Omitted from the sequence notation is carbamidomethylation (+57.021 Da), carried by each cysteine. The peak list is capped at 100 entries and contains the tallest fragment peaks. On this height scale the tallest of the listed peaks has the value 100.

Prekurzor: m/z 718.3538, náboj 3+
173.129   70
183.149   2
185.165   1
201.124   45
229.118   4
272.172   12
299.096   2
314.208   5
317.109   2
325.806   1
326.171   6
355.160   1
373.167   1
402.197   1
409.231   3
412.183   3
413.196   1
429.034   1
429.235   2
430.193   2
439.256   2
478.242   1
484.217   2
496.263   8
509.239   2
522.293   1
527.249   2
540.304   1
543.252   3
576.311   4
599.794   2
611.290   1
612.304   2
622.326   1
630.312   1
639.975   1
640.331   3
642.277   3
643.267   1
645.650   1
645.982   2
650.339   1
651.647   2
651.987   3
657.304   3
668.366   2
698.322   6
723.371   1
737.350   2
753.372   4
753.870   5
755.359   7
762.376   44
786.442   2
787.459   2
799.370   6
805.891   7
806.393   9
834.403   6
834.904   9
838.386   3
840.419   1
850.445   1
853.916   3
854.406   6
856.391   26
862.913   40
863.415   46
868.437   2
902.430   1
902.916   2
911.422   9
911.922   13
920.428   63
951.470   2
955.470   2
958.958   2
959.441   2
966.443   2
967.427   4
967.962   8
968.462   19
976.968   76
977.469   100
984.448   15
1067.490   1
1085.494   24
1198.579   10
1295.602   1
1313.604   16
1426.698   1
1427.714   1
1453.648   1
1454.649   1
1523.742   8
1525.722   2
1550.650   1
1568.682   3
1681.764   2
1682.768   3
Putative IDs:
1. TVIDGGSPIDLTQGTSDSHPR, 0.99
Modified residues: none; Chemical formula: C89H145N27O35; Explained intensity: 90%; Bond coverage: 18 of 20; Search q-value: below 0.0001; Source protein: Prolyl tripeptidyl peptidase (ptpA3, A0A0D8FQ80); Neutral mass: 2152.040 Da; Order not shown by the fragments: T1-V2, P20-R21
Annotation:
mz,ion
272.172,y2
409.231,y3
496.263,y4
611.290,y5
698.322,y6
799.370,y7
856.391,y8
984.448,y9
1085.494,y10
543.252,y10++
1198.579,y11
599.794,y11++
1313.604,y12
657.304,y12++
1426.698,y13
1523.742,y14
762.376,y14++
805.891,y15++
834.403,y16++
862.913,y17++
920.428,y18++
976.968,y19++
651.647,y19+++
201.124,b2
314.208,b3
429.235,b4
630.312,b7
955.470,b10
838.386,y8-H2O
966.443,y9-H2O
967.427,y9-NH3
484.217,y9-NH3++
1067.490,y10-H2O
1295.602,y12-H2O
753.372,y14-H2O++
753.870,y14-NH3++
853.916,y17-H2O++
854.406,y17-NH3++
911.422,y18-H2O++
911.922,y18-NH3++
967.962,y19-H2O++
968.462,y19-NH3++
612.304,b7-H2O
173.129,a2
229.118,internal-ID
317.109,internal-DGGS
326.171,internal-PID
439.256,internal-PIDL
540.304,internal-PIDLT
668.366,internal-PIDLTQ
651.987,y19+++ iso1
806.393,y15++ iso1
834.904,y16++ iso1
863.415,y17++ iso1
977.469,y19++ iso1

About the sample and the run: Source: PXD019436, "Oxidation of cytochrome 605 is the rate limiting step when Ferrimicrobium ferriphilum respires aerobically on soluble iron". This one is from Ferrimicrobium acidiphilum DSM 19497. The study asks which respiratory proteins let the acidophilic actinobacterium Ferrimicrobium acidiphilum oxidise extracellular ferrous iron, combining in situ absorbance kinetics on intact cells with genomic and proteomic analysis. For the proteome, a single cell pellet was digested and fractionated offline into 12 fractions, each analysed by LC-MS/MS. Conditions of this sample: strain: DSM 19497; material: cells. Digestion: trypsin. MS instrument: Orbitrap Fusion | fragmentation: HCD.